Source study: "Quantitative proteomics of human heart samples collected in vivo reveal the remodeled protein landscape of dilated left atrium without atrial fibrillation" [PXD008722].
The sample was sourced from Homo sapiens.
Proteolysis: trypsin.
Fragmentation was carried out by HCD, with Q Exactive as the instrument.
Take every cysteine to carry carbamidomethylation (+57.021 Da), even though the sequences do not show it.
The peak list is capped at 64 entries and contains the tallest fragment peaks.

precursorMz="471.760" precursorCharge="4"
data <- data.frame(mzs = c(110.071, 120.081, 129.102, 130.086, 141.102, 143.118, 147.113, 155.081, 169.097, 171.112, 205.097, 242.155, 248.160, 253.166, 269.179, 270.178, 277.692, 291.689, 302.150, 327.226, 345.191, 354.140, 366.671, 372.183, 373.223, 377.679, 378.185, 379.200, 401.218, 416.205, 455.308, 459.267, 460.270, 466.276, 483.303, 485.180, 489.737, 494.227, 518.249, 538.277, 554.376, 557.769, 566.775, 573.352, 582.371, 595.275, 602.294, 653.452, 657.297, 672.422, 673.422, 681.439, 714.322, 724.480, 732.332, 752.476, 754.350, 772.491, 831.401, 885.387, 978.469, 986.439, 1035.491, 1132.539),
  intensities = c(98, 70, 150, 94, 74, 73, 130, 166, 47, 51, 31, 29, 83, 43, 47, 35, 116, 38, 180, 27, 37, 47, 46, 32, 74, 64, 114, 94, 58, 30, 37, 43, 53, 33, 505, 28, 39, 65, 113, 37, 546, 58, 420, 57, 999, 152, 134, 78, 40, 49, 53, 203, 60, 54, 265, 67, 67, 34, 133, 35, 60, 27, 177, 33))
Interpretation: IRVNVVAPGFVHTDMTK
Probability: 0.99
Elemental formula: C84H138N24O23S | Calculated monoisotopic mass: 1883.0087 Da | Intensity explained: 87% | Cleavages seen: 13 of 16 | Organism: Homo sapiens | Measured neutral mass: 1883.011 Da | Order not fixed by the main ion series: I1-N4
Identified fragments: {"582.37": "b5", "554.38": "a5", "483.30": "b4", "566.78": "y10(2+)", "732.33": "y6", "681.44": "b6", "302.15": "int PGF", "1035.49": "y9", "155.08": "int PG", "595.28": "y5", "129.10": "y1-H2O", "602.29": "y11(2+)", "831.40": "y7", "147.11": "y1", "378.19": "y10(3+)", "518.25": "y9(2+)", "110.07": "imm. H", "130.09": "y1-NH3", "379.20": "y3", "248.16": "y2", "141.10": "int AP-CO", "143.12": "int VA-CO", "120.08": "imm. F", "752.48": "b7", "494.23": "y4", "978.47": "y8", "714.32": "y6-H2O", "557.77": "y10-H2O(2+)", "401.22": "int PGFV", "724.48": "a7", "171.11": "int VA", "354.14": "int HTD", "169.10": "int AP", "366.67": "y6(2+)", "253.17": "b2-NH3", "489.74": "y8(2+)", "291.69": "b5(2+)", "538.28": "int PGFVH", "455.31": "a4", "270.18": "int VVA", "466.28": "b4-NH3", "1132.54": "y10", "205.10": "int GF", "416.21": "y7(2+)", "242.16": "b4(2+)", "485.18": "int HTDM"}